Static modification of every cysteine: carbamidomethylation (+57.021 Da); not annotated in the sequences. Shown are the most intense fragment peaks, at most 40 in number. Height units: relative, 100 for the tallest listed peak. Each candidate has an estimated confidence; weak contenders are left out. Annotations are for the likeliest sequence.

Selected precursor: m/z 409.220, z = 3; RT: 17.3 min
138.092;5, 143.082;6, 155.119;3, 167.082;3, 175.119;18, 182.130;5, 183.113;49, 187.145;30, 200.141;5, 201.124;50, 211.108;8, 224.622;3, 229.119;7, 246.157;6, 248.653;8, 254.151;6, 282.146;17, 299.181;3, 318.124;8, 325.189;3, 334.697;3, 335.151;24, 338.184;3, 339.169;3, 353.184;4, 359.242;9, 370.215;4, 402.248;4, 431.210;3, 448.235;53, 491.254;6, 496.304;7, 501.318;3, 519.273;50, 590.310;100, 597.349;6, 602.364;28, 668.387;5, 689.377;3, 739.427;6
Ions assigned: 175.119 (y1); 246.157 (y2); 359.242 (y3); 496.304 (y4); 248.653 (y4^2+); 597.349 (y5); 299.181 (y5^2+); 668.387 (y6); 334.697 (y6^2+); 739.427 (y7); 370.215 (y7^2+); 491.254 (y9-17^2+); 211.108 (b2-17); 338.184 (b3-18); 339.169 (b3-17); 200.141 (a2)
Matches:
1) QVQMAATHIAR	firm, 99%
Modified residues: none
Monoisotopic mass: 1224.6397 Da
Explained intensity: 18%
Cleavages seen: 7 of 10
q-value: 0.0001
Observed mass: 1224.638 Da
Residues whose order the peaks leave open: Q1-M4
Probably mixed in: EVAALCR, charge 2, m/z 409.71; its peaks: 229.119 (b2); 335.151 (y2); 448.235 (y3); 519.273 (y4); 590.310 (y5); 689.377 (y6)

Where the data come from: Sample organism: Homo sapiens. Biotinylated G4-containing core promoter DNA on streptavidin beads incubated with HEK293T nuclear extract ± TMPyP4; on-bead two-step trypsin digestion in urea, C18 StageTip desalting; EASY-nLC Hypersil GOLD C18, 3 h gradient, Orbitrap Exploris 480 with FAIMS Pro. Sample conditions: strain: HEK293T; material: nuclear extract; extract: pull-down with biotinylated G4-containing core promoter DNA; treatment: vehicle (DMSO). Enzyme used for proteolysis: trypsin. Fragmentation: HCD; instrument: Orbitrap Exploris 480.